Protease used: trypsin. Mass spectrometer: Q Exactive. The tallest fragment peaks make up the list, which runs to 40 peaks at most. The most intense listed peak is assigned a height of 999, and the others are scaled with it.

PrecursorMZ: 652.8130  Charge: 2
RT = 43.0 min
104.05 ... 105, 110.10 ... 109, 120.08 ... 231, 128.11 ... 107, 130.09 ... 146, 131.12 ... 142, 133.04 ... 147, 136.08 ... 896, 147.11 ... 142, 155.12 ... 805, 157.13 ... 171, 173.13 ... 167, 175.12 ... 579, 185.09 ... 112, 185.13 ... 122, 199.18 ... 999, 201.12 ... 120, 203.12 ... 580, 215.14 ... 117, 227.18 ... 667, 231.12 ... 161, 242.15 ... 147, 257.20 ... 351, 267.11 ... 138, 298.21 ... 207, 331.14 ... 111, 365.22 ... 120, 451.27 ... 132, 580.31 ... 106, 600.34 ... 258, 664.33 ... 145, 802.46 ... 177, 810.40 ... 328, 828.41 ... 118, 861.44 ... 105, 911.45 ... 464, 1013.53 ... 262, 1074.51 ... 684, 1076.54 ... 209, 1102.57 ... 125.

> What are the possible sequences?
{"VMYTTEEIYR": "99%"}

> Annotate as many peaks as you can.
104.05  M immonium
136.08  Y immonium
175.12  y1
203.12  a2
231.12  b2
451.27  y3
580.31  y4
810.40  y6
911.45  y7
1074.51  y8

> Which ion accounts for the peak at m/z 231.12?
m/z 231.12 is b2: the first 2 residues (VM), charge 1+.

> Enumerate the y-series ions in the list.
y1, y3, y4, y6, y7 and y8.